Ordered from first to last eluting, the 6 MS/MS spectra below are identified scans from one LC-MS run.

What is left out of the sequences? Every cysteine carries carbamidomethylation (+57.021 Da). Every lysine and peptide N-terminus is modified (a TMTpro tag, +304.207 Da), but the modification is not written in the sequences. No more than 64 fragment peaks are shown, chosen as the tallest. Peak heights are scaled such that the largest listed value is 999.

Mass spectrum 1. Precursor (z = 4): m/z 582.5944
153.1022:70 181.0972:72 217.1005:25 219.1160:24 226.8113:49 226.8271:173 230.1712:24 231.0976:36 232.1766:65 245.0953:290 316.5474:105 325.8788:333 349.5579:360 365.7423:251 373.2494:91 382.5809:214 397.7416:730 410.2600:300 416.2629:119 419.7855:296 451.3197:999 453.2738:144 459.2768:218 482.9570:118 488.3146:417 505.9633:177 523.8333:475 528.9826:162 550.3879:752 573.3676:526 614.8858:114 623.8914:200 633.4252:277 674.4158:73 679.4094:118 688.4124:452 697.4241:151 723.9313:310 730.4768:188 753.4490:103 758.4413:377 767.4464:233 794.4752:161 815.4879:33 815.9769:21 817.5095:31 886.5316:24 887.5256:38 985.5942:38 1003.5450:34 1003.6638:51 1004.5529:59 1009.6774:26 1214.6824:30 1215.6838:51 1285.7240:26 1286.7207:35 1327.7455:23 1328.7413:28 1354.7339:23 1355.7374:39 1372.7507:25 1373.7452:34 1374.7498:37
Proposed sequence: TKHAVTEASPM(ox)VK
Confidence: very strong
Explained intensity: 79%
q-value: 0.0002
Observed mass: 2326.348 Da
Assignments: [(451.32, "y1"), (550.39, "y2"), (697.42, "y3"), (794.48, "y4"), (397.74, "y4++"), (419.79, "b2++"), (488.31, "b3++"), (325.88, "b3+++"), (523.83, "b4++"), (349.56, "b4+++"), (573.37, "b5++"), (382.58, "b5+++"), (623.89, "b6++"), (416.26, "b6+++"), (688.41, "b7++"), (459.28, "b7+++"), (723.93, "b8++"), (482.96, "b8+++"), (767.45, "b9++"), (815.98, "b10++"), (633.43, "y3-CH4SO"), (730.48, "y4-CH4SO"), (365.74, "y4-CH4SO++"), (817.51, "y5-CH4SO"), (614.89, "b6-H2O++"), (679.41, "b7-H2O++"), (758.44, "b9-H2O++"), (217.10, "internal-PM(ox)-CO"), (231.10, "internal-TE"), (245.10, "internal-PM(ox)")]

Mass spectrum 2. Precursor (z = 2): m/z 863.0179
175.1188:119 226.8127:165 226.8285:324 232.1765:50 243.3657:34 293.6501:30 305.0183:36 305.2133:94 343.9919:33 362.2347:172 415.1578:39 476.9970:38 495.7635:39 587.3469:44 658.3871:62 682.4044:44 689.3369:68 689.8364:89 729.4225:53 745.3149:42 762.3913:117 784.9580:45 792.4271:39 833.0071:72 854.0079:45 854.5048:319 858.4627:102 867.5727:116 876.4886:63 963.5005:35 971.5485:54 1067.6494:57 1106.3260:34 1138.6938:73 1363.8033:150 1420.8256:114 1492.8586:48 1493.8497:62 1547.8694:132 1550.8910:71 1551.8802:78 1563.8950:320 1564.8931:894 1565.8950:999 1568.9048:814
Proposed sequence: GPQAAEIFKR
Confidence: very strong
Explained intensity: 23%
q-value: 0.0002
Observed mass: 1724.021 Da
Assignments: [(175.12, "y1"), (867.57, "y4"), (1067.65, "y6"), (1138.69, "y7"), (1363.80, "y9"), (682.40, "y9++"), (362.23, "b1"), (587.35, "b3"), (658.39, "b4"), (729.42, "b5"), (858.46, "b6"), (971.55, "b7"), (854.01, "precursor-H2O++"), (854.50, "precursor-NH3++"), (305.21, "whole tag")]

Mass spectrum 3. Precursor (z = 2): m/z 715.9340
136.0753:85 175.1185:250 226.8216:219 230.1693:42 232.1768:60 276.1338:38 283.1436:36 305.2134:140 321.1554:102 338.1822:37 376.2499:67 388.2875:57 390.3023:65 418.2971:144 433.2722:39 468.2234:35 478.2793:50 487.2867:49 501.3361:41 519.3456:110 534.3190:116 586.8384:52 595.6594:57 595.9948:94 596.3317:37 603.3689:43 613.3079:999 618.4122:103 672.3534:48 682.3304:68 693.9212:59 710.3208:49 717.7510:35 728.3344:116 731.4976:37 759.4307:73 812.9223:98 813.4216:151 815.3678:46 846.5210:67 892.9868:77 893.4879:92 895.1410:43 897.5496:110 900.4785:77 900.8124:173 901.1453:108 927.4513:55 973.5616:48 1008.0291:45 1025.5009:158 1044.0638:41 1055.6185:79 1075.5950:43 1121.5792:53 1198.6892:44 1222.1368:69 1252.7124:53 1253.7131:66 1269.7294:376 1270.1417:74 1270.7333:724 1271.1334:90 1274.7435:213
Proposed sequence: AGTPQITILGR
Confidence: strong
Explained intensity: 13%
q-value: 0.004
Observed mass: 1429.853 Da
Assignments: [(175.12, "y1"), (897.55, "y8"), (1055.62, "y10"), (376.25, "b1"), (433.27, "b2"), (534.32, "b3"), (759.43, "b5"), (973.56, "b7"), (305.21, "whole tag")]

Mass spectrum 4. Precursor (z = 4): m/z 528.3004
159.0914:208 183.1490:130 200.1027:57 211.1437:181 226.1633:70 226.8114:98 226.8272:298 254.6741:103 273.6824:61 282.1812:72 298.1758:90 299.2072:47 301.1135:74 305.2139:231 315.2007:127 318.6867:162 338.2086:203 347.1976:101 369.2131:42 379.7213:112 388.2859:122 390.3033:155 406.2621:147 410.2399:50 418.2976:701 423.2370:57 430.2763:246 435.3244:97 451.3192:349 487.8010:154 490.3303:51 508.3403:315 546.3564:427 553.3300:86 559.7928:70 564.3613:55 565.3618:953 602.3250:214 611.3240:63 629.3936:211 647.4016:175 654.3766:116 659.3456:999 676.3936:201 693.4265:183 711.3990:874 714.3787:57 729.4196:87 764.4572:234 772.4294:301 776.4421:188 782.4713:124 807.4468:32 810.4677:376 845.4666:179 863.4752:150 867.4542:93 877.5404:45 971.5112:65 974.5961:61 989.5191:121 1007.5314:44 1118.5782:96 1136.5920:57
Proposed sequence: IQTESWSPLAQGGK
Confidence: very strong
Explained intensity: 52%
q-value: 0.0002
Observed mass: 2109.172 Da
Assignments: [(451.32, "y1"), (226.16, "y1++"), (508.34, "y2"), (254.67, "y2++"), (565.36, "y3"), (693.43, "y4"), (764.46, "y5"), (877.54, "y6"), (974.60, "y7"), (487.80, "y7++"), (418.30, "b1"), (546.36, "b2"), (647.40, "b3"), (776.44, "b4"), (863.48, "b5"), (1136.59, "b7"), (490.33, "y2-H2O"), (676.39, "y4-NH3"), (629.39, "b3-H2O"), (845.47, "b5-H2O"), (1118.58, "b7-H2O"), (390.30, "a1"), (183.15, "internal-PL-CO"), (200.10, "internal-AQ"), (211.14, "internal-PL"), (282.18, "internal-PLA"), (298.18, "internal-SPL"), (369.21, "internal-SPLA"), (410.24, "internal-PLAQ"), (159.09, "imm W"), (305.21, "whole tag")]

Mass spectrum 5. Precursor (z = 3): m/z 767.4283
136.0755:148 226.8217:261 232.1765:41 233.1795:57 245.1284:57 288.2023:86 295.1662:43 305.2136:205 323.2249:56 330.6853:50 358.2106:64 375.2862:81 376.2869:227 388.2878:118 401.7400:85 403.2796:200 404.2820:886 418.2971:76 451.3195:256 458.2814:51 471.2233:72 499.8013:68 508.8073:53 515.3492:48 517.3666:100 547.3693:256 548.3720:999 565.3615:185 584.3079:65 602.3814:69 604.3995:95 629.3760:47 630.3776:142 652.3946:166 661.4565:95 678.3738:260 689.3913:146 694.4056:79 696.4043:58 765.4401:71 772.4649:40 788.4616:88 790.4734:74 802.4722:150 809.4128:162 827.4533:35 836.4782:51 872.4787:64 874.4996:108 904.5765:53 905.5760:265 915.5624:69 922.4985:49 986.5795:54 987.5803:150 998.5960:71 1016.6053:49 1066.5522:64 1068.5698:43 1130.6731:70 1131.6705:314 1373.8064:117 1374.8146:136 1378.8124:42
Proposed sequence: NGGGVILTITSM(ox)AAENK
Confidence: strong
Explained intensity: 16%
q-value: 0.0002
Observed mass: 2299.263 Da
Assignments: [(451.32, "y1"), (565.36, "y2"), (694.41, "y3"), (765.44, "y4"), (836.48, "y5"), (689.39, "b5"), (802.47, "b6"), (915.56, "b7"), (1016.61, "b8"), (998.60, "b8-H2O"), (305.21, "whole tag")]
Looks chimeric with: VPEPFIPK (2+), giving y2 548.37, b3 630.38, y3 661.46, b5 874.50, y5 905.58, b6 987.58, y7 1131.67

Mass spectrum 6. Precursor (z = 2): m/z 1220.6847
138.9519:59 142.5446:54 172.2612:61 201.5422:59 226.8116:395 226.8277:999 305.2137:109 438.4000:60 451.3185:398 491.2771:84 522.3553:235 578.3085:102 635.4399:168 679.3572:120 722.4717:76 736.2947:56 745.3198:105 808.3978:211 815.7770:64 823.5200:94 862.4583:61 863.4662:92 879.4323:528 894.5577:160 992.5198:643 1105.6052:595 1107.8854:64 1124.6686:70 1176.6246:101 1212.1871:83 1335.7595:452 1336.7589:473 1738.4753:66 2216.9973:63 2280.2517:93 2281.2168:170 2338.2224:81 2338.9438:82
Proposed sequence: GESTEALLPNMVATSLAK
Confidence: very strong
Explained intensity: 61%
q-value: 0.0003
Observed mass: 2439.355 Da
Assignments: [(451.32, "y1"), (522.36, "y2"), (635.44, "y3"), (722.47, "y4"), (823.52, "y5"), (894.56, "y6"), (1124.67, "y8"), (1335.76, "y10"), (491.28, "b2"), (578.31, "b3"), (679.36, "b4"), (808.40, "b5"), (879.43, "b6"), (992.52, "b7"), (1105.61, "b8"), (305.21, "whole tag"), (1336.76, "y10 13C")]

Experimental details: The sample was digested using trypsin. The measurements were made on Orbitrap Fusion Lumos.